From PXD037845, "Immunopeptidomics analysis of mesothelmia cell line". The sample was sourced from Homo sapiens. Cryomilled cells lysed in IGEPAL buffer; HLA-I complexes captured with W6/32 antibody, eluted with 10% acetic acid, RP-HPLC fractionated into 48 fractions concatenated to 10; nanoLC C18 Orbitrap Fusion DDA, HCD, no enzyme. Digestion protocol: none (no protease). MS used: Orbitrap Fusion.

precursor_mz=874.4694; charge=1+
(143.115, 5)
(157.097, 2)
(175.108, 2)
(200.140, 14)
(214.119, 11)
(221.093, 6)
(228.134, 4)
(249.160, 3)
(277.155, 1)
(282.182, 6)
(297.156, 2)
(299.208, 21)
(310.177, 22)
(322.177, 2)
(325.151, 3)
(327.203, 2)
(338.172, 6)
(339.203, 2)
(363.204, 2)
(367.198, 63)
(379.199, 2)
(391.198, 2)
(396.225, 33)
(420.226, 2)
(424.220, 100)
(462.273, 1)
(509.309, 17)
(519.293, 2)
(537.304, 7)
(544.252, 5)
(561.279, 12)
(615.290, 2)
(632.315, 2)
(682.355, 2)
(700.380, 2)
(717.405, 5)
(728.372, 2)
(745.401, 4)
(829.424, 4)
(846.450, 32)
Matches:
1. [-17.0265]-QVVGGIYGV, probability 99%
Modified residues: cyclisation to pyroglutamate on the N-terminus | Calculated mass: 873.4596 Da | Share of listed intensity explained: 70% | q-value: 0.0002 | Species: Homo sapiens | Measured neutral mass: 873.462 Da
Interpreted peaks:
424.220 → b5
367.198 → b4
396.225 → a5
310.177 → b3
509.309 → a6
214.119 → internal VGG
537.304 → b6
221.093 → internal YG
282.182 → a3
338.172 → y3
228.134 → internal GGI
249.160 → internal IY-CO
327.203 → internal VGGI
339.203 → a4
391.198 → internal GGIY
682.355 → b7-H2O
175.108 → y2
157.097 → y2-H2O
519.293 → b6-H2O
277.155 → internal IY